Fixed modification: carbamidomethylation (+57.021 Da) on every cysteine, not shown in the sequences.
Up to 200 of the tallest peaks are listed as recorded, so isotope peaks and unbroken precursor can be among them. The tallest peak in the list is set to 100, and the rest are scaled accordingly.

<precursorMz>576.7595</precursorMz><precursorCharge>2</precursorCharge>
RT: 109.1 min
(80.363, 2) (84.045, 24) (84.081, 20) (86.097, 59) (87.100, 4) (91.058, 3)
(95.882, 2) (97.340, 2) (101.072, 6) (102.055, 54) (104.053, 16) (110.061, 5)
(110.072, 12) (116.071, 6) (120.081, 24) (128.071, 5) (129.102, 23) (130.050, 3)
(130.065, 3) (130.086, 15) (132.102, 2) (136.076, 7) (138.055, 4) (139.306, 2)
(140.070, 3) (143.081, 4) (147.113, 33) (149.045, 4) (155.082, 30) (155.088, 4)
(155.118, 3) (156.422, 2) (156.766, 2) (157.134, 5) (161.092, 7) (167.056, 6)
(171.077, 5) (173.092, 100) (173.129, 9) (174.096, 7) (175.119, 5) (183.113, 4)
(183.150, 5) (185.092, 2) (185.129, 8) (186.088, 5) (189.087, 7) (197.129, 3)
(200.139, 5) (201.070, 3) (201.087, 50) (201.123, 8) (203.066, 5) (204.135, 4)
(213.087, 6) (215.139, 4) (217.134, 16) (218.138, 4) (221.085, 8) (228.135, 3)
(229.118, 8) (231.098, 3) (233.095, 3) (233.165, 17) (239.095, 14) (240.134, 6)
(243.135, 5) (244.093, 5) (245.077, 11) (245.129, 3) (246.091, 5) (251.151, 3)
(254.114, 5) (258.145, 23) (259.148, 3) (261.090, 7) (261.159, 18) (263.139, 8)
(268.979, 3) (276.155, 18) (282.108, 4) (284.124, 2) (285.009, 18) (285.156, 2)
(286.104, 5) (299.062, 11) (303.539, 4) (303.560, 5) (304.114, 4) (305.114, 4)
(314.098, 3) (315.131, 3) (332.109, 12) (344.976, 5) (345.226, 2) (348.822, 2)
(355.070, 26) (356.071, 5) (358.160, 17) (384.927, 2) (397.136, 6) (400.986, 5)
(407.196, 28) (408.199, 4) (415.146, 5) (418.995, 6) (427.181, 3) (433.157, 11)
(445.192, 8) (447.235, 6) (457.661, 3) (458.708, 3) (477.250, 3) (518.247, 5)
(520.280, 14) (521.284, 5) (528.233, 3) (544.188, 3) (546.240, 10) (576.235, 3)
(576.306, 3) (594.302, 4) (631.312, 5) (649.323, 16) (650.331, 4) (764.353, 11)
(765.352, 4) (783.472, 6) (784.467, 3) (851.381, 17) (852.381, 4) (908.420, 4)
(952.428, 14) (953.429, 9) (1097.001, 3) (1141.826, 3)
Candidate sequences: {"AETSDELMEK": "almost certain, 99%"}
Mods: none | Calculated mass: 1151.5016 Da | Bonds covered: 8 of 9 | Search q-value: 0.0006 | Measured neutral mass: 1151.504 Da | Cleavage: one end was not made by the enzyme
Fragment ions: 147.113 [y1]; 276.155 [y2]; 407.196 [y3]; 520.280 [y4]; 649.323 [y5]; 764.353 [y6]; 851.381 [y7]; 952.428 [y8]; 201.087 [b2]; 129.102 [y1-H2O]; 130.086 [y1-NH3]; 258.145 [y2-H2O]; 631.312 [y5-H2O]; 284.124 [b3-H2O]; 173.092 [a2]; 286.104 [internal TSD-H2O]; 304.114 [internal TSD]; 314.098 [internal SDE-H2O]; 332.109 [internal SDE]; 358.160 [internal DEL]; 433.157 [internal ETSD]; 445.192 [internal SDEL]; 84.045 [imm. E-H2O]; 84.081 [imm. K-NH3]; 86.097 [imm. L/I]; 102.055 [imm. E]; 104.053 [imm. M]; 87.100 [imm. L/I 13C]; 174.096 [a2 13C]; 259.148 [y2-H2O 13C]; 408.199 [y3 13C]; 521.284 [y4 13C]; 650.331 [y5 13C]; 765.352 [y6 13C]; 852.381 [y7 13C]; 953.429 [y8 13C]

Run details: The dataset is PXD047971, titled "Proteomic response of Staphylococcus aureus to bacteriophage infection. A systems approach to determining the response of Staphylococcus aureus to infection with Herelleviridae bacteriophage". Organism: Staphylococcus aureus. Sample details: strain: SA191REV (sequence type 239); material: cells; medium: LB. Enzyme used for proteolysis: trypsin. Spectra from Q Exactive HF.